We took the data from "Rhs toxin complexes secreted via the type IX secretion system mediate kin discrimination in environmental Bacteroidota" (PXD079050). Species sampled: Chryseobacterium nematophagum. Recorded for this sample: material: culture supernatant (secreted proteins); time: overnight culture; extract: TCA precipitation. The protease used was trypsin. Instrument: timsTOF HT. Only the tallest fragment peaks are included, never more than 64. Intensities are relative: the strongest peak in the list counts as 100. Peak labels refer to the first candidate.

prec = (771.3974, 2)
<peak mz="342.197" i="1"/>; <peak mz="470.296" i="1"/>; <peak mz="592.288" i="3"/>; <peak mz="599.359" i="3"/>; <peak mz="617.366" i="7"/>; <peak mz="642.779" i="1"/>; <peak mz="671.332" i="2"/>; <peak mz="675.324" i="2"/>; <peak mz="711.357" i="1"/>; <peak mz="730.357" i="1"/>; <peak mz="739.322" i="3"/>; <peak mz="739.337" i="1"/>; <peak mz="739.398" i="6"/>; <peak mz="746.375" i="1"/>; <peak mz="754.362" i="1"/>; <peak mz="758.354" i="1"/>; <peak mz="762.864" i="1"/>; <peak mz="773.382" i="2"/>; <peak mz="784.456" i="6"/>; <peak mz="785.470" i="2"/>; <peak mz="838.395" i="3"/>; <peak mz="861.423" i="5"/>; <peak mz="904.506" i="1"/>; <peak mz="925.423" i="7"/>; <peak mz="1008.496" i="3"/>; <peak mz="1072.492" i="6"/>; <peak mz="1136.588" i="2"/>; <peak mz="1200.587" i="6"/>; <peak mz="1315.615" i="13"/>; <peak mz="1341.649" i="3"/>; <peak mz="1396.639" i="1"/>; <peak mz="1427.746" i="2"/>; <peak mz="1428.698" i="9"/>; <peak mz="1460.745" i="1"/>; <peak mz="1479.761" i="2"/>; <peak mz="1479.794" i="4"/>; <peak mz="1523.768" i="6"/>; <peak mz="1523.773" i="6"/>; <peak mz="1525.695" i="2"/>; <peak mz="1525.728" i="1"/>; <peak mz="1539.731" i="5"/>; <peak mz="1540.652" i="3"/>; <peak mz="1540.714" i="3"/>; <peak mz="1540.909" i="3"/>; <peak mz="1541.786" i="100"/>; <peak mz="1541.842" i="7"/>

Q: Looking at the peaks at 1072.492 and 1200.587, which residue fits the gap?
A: The observed gap, 128.095, agrees with the residue mass of lysine (K), 128.095.

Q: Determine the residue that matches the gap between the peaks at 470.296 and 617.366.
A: A residue mass of 147.068, that of phenylalanine (F), matches the observed gap of 147.070.

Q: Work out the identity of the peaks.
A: y5 592.288, y6 +M(ox) 739.322, y7 +V 838.395, y8 +S 925.423, y9 +F 1072.492, y10 +K 1200.587, y11 +D 1315.615, y12 +L 1428.698, b4 470.296, b5 +F 617.366, y6-CH4SO 675.324, y8-CH4SO 861.423, y9-CH4SO 1008.496, y10-CH4SO 1136.588, b5-H2O 599.359, parent-CH4SO++ 739.398, parent 1541.786

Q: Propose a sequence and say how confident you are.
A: ILDKFSVM(ox)SQAMR
ID confidence: 0.98

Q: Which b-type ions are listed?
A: b4 and b5.

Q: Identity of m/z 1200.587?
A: Assignment for m/z 1200.587: y10, i.e. the last 10 residues (KFSVMSQAMR), charge 1+.